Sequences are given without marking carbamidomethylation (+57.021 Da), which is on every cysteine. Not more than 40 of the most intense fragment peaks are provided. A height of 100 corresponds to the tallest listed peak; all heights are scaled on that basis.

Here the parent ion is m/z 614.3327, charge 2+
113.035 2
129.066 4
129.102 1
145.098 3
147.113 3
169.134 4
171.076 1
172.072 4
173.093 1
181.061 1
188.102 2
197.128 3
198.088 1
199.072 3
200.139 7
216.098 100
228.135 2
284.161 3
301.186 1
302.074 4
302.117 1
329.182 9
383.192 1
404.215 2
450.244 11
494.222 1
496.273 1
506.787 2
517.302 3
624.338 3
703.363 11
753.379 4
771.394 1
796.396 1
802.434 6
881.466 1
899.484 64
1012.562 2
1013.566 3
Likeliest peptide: TNIPVGELQEK
Confidence in the match: near certain
Could also be: nothing close
Modified residues: none | Error: +0.1 ppm | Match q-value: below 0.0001 | Protein match: ATP-dependent Clp protease ATP-binding subunit (BSQ49_08760, A0A3S6QQH0) | Location: 411-421 | Species: Liquorilactobacillus hordei
Peak assignments: y1 (147.113); y3 (404.215); y4 (517.302); y6 (703.363); y7 (802.434); y8 (899.484); y8 2+ (450.244); y9 (1012.562); y9 2+ (506.787); b2 (216.098); b3 (329.182); y1-H2O (129.102); y8-H2O (881.466); b2-H2O (198.088); b2-NH3 (199.072); a2 (188.102); a3 (301.186); internal PV-CO (169.134); internal PV (197.128); internal NI-CO (200.139); internal NI (228.135); internal PVGE (383.192); internal PVGELQ (624.338)

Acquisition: Conditions of this sample: organism: Liquorilactobacillus hordei; strain: TMW 1.1822; material: whole culture cells; treatment: none (single culture); time: 10 hour; medium: water kefir medium. Digestion of the proteins employed trypsin. The fragmentation method was HCD, and the measurements were made on Q Exactive HF.